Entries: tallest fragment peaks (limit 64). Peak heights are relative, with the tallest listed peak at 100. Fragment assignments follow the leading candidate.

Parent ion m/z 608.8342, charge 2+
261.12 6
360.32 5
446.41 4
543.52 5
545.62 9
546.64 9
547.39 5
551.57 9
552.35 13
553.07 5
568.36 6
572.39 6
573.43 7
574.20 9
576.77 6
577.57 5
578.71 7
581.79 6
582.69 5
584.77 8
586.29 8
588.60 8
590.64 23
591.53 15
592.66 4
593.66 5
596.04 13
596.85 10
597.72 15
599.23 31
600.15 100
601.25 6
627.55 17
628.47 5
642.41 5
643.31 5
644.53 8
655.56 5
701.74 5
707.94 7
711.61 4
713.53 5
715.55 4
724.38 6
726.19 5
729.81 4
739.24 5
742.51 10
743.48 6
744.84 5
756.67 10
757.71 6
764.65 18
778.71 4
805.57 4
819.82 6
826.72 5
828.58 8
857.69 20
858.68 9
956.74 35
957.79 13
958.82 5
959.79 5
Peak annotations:
| m/z | ion |
|---|---|
| 627.55 | y(5) |
| 756.67 | y(6) +E |
| 857.69 | y(7) +T |
| 956.74 | y(8) +V |
| 360.32 | b(3) +IM[Oxidation]V |
| 572.39 | b(5)-H2O |
| 600.15 | p-H2O++ |
| 628.47 | y(5) M+1 |
| 858.68 | y(7) M+1 |
| 957.79 | y(8) M+1 |
Best match: IM[Oxidation]VTEPELIR, 0.99
PTMs: oxidation on M2
Precursor error: +0.4 ppm
Intensity explained: 35%
Bond coverage: 4 of 9
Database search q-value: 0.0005
Measured neutral mass: 1215.654 Da

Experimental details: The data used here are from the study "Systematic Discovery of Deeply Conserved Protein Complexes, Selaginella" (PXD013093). The sample was taken from Selaginella moellendorffii. Protein cleavage by trypsin. Instrument = Orbitrap Fusion Lumos. Fragment masses are of low resolution, good to about 0.5 m/z.